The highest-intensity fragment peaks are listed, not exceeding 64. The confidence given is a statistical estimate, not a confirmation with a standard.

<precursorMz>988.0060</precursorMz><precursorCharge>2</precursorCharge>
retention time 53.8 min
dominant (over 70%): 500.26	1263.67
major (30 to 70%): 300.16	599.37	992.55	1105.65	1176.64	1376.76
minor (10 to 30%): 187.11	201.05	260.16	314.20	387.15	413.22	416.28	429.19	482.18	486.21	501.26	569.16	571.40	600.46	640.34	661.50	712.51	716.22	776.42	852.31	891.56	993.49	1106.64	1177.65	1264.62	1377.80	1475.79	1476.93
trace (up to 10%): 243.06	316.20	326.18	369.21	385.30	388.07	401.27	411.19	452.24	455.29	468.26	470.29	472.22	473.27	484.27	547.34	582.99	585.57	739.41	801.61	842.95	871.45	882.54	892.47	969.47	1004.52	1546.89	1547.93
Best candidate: DAIEAVISALTDDNMGVIK 99%
PTMs: none
Formula: C84H143N21O31S
Calculated mass: 1973.9980 Da
Precursor error: -0.3 ppm
Share of listed intensity explained: 75%
Bonds covered: 15 of 18
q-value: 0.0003
Residues the ladder does not order: D1-A2, G16-V17, I18-K19
Peaks accounted for:
mz,ion
187.11,b2+
260.16,y2+
300.16,b3+
401.27,a4+
411.19,b4-H2O+
416.28,y4+
429.19,b4+
472.22,a5+
482.18,b5-H2O+
500.26,b5+
501.26,b5+ 13C
547.34,y5+
571.40,a6+
599.37,b6+
600.46,b6+ 13C
661.50,y6+
712.51,b7+
776.42,y7+
891.56,y8+
892.47,y8+ 13C
992.55,y9+
993.49,y9+ 13C
1105.65,y10+
1106.64,y10+ 13C
1176.64,y11+
1177.65,y11+ 13C
1263.67,y12+
1264.62,y12+ 13C
1376.76,y13+
1377.80,y13+ 13C
1475.79,y14+
1476.93,y14+ 13C
1546.89,y15+
1547.93,y15+ 13C

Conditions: Digestion enzyme: trypsin. Peptides were fragmented with HCD and the spectra were recorded on LTQ Orbitrap Elite. Expect fragment mass errors of up to 0.5 m/z.